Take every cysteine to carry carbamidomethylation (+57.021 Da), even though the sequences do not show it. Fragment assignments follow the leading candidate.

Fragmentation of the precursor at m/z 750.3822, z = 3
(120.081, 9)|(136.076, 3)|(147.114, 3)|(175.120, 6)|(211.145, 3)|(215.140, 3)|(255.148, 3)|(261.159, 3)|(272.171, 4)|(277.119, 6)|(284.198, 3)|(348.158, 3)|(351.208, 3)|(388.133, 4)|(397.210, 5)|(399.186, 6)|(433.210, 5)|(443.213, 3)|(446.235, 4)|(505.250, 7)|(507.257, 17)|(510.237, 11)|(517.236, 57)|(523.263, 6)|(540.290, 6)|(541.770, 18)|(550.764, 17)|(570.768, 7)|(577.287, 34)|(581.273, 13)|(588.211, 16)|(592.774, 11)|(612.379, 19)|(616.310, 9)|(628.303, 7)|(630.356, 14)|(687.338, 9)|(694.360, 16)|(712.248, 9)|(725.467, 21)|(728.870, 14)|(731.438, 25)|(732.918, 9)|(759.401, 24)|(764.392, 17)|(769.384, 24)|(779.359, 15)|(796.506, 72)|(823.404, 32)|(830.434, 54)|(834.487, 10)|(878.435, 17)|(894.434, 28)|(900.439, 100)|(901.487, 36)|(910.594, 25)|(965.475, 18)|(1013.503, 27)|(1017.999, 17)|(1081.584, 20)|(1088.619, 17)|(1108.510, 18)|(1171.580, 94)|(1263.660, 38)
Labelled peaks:
| m/z | ion |
|---|---|
| 175.120 | y1 |
| 510.237 | y4 |
| 581.273 | y5 |
| 694.360 | y6 |
| 823.404 | y7 |
| 894.434 | y8 |
| 965.475 | y9 |
| 769.384 | b7 |
| 900.439 | b8 |
| 1013.503 | b9 |
| 507.257 | b9^2+ |
| 550.764 | b10^2+ |
| 1171.580 | b11 |
| 446.235 | y4-64 |
| 630.356 | y6-64 |
| 759.401 | y7-64 |
| 830.434 | y8-64 |
| 541.770 | b10-18^2+ |
| 577.287 | b11-18^2+ |
| 433.210 | internal TMLS |
What it could be:
* ERPAVDTMLSALAAELATSM[Oxidation]R - 99%
Bonds covered: 12 of 20 | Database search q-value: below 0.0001

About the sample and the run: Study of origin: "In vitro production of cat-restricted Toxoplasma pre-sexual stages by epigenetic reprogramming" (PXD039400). The study covers Homo sapiens and Toxoplasma gondii RH. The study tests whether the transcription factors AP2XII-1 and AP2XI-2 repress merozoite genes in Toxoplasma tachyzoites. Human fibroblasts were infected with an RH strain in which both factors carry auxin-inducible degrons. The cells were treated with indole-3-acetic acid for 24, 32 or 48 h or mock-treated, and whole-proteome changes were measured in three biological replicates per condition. Sample conditions: strain: RH AP2XII-1 mAID / AP2XI-2 mAID; material: infected human foreskin fibroblast cells; genotype: AP2XII-1 and AP2XI-2 conditional double knockdown (auxin-inducible degron); treatment: indole-3-acetic acid (AP2 depletion); time: 48 h; medium: DMEM with 10% fetal bovine serum. enzyme=trypsin. Instrument used: Q Exactive HF.